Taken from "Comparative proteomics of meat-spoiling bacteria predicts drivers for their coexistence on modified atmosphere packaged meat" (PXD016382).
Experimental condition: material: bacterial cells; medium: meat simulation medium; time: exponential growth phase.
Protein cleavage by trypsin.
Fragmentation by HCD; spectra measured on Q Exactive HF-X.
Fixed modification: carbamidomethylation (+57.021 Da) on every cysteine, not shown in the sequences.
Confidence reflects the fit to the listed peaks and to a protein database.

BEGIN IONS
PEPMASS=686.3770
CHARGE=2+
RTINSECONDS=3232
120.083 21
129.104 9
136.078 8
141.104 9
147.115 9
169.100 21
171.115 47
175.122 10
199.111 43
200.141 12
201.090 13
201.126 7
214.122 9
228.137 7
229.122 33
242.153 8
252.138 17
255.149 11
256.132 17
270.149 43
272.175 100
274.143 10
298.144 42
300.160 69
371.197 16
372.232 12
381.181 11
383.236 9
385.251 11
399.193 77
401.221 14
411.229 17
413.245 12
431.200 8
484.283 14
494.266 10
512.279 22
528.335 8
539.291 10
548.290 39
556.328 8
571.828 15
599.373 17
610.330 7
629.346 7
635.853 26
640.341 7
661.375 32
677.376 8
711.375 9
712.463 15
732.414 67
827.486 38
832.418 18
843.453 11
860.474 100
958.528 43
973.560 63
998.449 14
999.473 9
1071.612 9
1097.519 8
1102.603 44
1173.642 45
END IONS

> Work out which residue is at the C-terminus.
Arginine, i.e. R.

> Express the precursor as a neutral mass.
Evaluating 2 × (m/z − 1.00728) gives 1370.739 Da.

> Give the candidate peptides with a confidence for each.
TPAEIQAIFEPR
Match confidence: 0.99

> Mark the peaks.
175.122 [y(1)], 272.175 [y(2)], 401.221 [y(3)], 548.290 [y(4)], 661.375 [y(5)], 732.414 [y(6)], 860.474 [y(7)], 973.560 [y(8)], 1102.603 [y(9)], 1173.642 [y(10)], 635.853 [y(11) 2+], 199.111 [b(2)], 270.149 [b(3)], 399.193 [b(4)], 512.279 [b(5)], 640.341 [b(6)], 711.375 [b(7)], 255.149 [y(2)-NH3], 843.453 [y(7)-NH3], 252.138 [b(3)-H2O], 381.181 [b(4)-H2O], 494.266 [b(5)-H2O], 171.115 [a(2)], 242.153 [a(3)], 371.197 [a(4)], 484.283 [a(5)], 677.376 [precursor-H2O 2+], 141.104 [int(PA-CO)], 169.100 [int(PA)], 201.090 [int(AE)], 298.144 [int(PAE)], 411.229 [int(PAEI)], 539.291 [int(PAEIQ)], 610.330 [int(PAEIQA)], 120.083 [imm. F]

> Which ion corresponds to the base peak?
Ion: y(2). m/z: 272.175. Corresponds to the last 2 residues (PR), charge 1+.

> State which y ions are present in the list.
y1, y2, y3, y4, y5, y6, y7, y8, y9, y10 and y11.